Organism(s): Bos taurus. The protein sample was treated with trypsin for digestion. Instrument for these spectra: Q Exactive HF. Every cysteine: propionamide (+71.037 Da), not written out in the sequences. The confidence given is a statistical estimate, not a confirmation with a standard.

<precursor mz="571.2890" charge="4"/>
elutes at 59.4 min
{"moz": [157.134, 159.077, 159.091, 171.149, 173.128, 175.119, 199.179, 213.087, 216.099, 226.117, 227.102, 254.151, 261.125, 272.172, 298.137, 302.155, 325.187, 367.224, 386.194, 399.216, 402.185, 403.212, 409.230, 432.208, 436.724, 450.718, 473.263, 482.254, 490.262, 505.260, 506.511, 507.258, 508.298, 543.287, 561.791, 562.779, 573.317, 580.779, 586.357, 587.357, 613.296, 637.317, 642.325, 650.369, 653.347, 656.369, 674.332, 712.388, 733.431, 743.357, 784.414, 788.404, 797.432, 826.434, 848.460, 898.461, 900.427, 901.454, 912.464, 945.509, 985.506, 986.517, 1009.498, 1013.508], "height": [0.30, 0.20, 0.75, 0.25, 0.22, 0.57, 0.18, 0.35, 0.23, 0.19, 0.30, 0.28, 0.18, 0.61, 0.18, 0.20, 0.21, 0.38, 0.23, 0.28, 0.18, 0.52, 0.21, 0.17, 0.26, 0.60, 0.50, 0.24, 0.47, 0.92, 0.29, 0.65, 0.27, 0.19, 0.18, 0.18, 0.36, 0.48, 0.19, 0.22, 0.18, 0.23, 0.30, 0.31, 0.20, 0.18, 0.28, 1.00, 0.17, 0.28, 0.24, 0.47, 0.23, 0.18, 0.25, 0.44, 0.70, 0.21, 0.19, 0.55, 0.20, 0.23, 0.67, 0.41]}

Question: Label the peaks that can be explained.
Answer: 175.12 y1 +R; 650.37 y5; 797.43 y6 +F; 399.22 y6²⁺; 912.46 y7 +D; 1009.50 y8 +P; 505.26 y8²⁺; 642.33 y16³⁺; 261.13 b2 +[Acetyl]-AF; 432.21 b7²⁺; 580.78 b10²⁺ +APE; 637.32 b11²⁺ +L; 743.36 b13²⁺ +PD; 733.43 y6-CH4SO; 367.22 y6-CH4SO²⁺; 848.46 y7-CH4SO; 945.51 y8-CH4SO; 473.26 y8-CH4SO²⁺; 1013.51 b9-H2O; 507.26 b9-H2O²⁺; 298.14 internal-APE; 674.33 internal-PHRPDA

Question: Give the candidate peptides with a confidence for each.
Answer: [Acetyl]-AFPHRPDAPELPDFSM[Oxidation]LKR
Probability correct: 99%
Apparently also in the isolation window: AIGLEDQVVSQGIPMR/3 at m/z 571.64, with 403.21 y3; 573.32 y5; 788.40 y7; 826.43 b8